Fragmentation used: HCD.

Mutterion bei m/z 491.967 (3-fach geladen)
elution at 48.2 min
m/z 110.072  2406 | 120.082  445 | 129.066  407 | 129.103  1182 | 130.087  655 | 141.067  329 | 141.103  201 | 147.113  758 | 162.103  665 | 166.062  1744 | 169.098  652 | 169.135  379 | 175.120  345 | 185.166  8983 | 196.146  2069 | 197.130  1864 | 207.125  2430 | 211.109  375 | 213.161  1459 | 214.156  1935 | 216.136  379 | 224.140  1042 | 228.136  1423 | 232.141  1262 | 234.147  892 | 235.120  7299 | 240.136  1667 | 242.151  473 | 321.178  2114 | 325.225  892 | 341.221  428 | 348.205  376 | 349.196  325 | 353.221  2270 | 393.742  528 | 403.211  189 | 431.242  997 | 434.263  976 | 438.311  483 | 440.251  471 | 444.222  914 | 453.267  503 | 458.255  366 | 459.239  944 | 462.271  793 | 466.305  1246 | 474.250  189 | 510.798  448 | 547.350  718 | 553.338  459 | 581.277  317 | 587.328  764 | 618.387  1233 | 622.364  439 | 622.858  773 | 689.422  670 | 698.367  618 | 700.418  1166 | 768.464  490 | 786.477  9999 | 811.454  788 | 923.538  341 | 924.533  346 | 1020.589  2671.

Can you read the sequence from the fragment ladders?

Charge 3+ and m/z 491.967 put the neutral mass of the precursor at 1472.879 Da.

Take water plus a proton (19.018) as the start and read the y series from the C-terminus:
y1 147.113: +128.095 = K
y2 234.147: +87.034 = S
y3 321.178: +87.031 = S
y4 434.263: +113.085 = L/I
y5 547.350: +113.087 = L/I
y6 618.387: +71.037 = A
y7 689.422: +71.035 = A
y8 786.477: +97.055 = P
y9 923.538: +137.061 = H
y10 1020.589: +97.051 = P
What is left from the last y ion to MH+: 453.30 = an open gap

b-ion ladder, read starting at the N-terminus, from a single proton (1.007):
b2 213.161: +212.154 = tentatively L/I + V, order unknown
b3 341.221: +128.060 = Q

The complement of y 1020.589 lies 113.08 from b 341.221: L/I

That gives {212.154}QLPHPAALLSSK; these steps do not settle the rest. L stands for leucine or isoleucine, which have the same mass.

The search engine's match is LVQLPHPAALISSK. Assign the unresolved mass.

LV weighs 212.152, for the gap of 212.154.
The peptide's calculated mass is 1472.871 Da.

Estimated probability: 99%
Peaks accounted for:
* 147.113 = y1+
* 234.147 = y2+
* 321.178 = y3+
* 434.263 = y4+
* 547.350 = y5+
* 618.387 = y6+
* 689.422 = y7+
* 786.477 = y8+
* 393.742 = y8++
* 923.538 = y9+
* 462.271 = y9++
* 1020.589 = y10+
* 510.798 = y10++
* 213.161 = b2+
* 341.221 = b3+
* 129.103 = y1-H2O+
* 130.087 = y1-NH3+
* 216.136 = y2-H2O+
* 768.464 = y8-H2O+
* 453.267 = y9-H2O++
* 622.364 = y12-H2O++
* 622.858 = y12-NH3++
* 185.166 = a2+
* 141.103 = internal PA-CO
* 169.098 = internal PA
* 207.125 = internal PH-CO
* 214.156 = internal QL-CO
* 228.136 = internal VQ
* 235.120 = internal PH
* 240.136 = internal PAA
* 242.151 = internal QL
* 348.205 = internal LPH
* 353.221 = internal PAAL
* 403.211 = internal PHPA
* 466.305 = internal PAALI
* 474.250 = internal PHPAA
* 553.338 = internal PAALIS
* 110.072 = Imm-H
* 924.533 = y9+ 13C